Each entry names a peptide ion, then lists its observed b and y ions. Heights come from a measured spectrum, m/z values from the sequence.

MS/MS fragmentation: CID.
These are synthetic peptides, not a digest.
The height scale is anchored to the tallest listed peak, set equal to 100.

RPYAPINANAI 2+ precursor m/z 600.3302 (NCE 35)
203.139[3] "y2"
254.161[3] "b2"
293.161[1] "b5++"
317.182[2] "y3"
388.219[1] "y4"
406.724[2] "b7++"
417.224[2] "b3"
442.243[6] "b8++"
488.262[13] "b4"
499.264[25] "b9++"
502.262[3] "y5"
534.783[100] "b10++"
585.314[1] "b5"
615.346[1] "y6"
698.398[8] "b6"
712.399[8] "y7"
783.436[1] "y8"
812.441[5] "b7"
883.478[6] "b8"
946.499[1] "y9"
997.521[8] "b9"
1068.558[2] "b10"

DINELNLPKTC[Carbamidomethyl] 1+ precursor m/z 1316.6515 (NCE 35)
408.191[4] "y3"
472.204[7] "b4"
505.244[100] "y4"
585.288[8] "b5"
618.328[18] "y5"
699.331[13] "b6"
732.371[19] "y6"
812.415[56] "b7"
845.455[14] "y7"
909.468[2] "b8"
974.498[6] "y8"
1037.563[2] "b9"
1088.541[11] "y9"
1138.610[60] "b10"
1201.625[36] "y10"

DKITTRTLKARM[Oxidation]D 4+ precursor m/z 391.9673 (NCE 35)
134.045[1] "y1"
179.110[1] "b3++"
219.094[1] "y3++"
239.141[1] "b6+++"
244.129[2] "b2"
250.471[1] "y6+++"
254.613[4] "y4++"
280.158[1] "b5++"
281.080[1] "y2"
310.519[1] "b8+++"
318.660[2] "y5++"
336.187[2] "y8+++"
357.213[3] "b3"
358.208[1] "b6++"
369.869[5] "y9+++"
403.552[25] "y10+++"
408.732[2] "b7++"
425.726[2] "y7++"
428.930[4] "b11+++"
437.181[3] "y3"
441.247[100] "y11+++"
458.261[2] "b4"
465.274[4] "b8++"
477.942[11] "b12+++"
483.945[15] "y12+++"
503.777[1] "y8++"
508.218[10] "y4"
529.322[5] "b9++"
554.301[6] "y9++"
559.309[1] "b5"
604.824[7] "y10++"
636.313[1] "y5"
661.366[1] "y11++"
715.410[1] "b6"
716.409[1] "b12++"
725.414[1] "y12++"
749.397[1] "y6"
816.457[1] "b7"
929.541[1] "b8"

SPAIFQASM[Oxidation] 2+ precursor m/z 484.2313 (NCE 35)
166.053[90] "y1"
185.092[2] "b2"
253.085[22] "y2"
256.129[4] "b3"
324.122[20] "y3"
369.213[24] "b4"
516.282[23] "b5"
599.249[28] "y5"
644.340[20] "b6"
712.333[2] "y6"
715.377[31] "b7"
783.371[5] "y7"
802.409[100] "b8"
880.423[1] "y8"

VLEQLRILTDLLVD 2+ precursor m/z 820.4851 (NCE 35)
233.113[1] "y2"
342.202[4] "b3"
346.197[7] "y3"
459.281[4] "y4"
470.261[4] "b4"
483.311[7] "b8++"
529.316[4] "y9++"
574.308[12] "y5"
583.345[6] "b5"
591.348[20] "b10++"
647.890[47] "b11++"
649.888[6] "y11++"
675.356[14] "y6"
704.432[97] "b12++"
714.409[8] "y12++"
739.446[6] "b6"
753.966[100] "b13++"
770.951[5] "y13++"
788.440[18] "y7"
852.530[5] "b7"
901.524[1] "y8"
965.614[15] "b8"
1057.625[1] "y9"
1066.662[7] "b9"
1170.709[1] "y10"
1181.689[5] "b10"
1294.773[14] "b11"
1298.768[3] "y11"
1407.857[11] "b12"
1427.810[1] "y12"

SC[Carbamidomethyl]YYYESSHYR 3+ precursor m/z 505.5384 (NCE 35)
175.119[1] "y1"
238.124[1] "y3++"
248.070[9] "b2"
281.640[1] "y4++"
325.156[1] "y5++"
338.182[1] "y2"
389.678[1] "y6++"
411.133[2] "b3"
471.209[6] "y7++"
475.241[1] "y3"
552.741[19] "y8++"
562.273[1] "y4"
574.197[1] "b4"
589.216[2] "b9++"
634.273[100] "y9++"
649.305[2] "y5"
714.288[2] "y10++"
737.260[1] "b5"
778.348[1] "y6"
866.303[1] "b6"
941.411[2] "y7"
953.335[1] "b7"
1040.367[1] "b8"
1104.474[1] "y8"
1177.426[1] "b9"

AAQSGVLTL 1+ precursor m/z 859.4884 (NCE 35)
271.140[1] "b3"
346.234[1] "y3"
358.172[3] "b4"
415.194[5] "b5"
445.302[2] "y4"
502.324[2] "y5"
514.262[40] "b6"
589.356[13] "y6"
627.346[74] "b7"
717.414[13] "y7"
728.394[100] "b8"
788.451[6] "y8"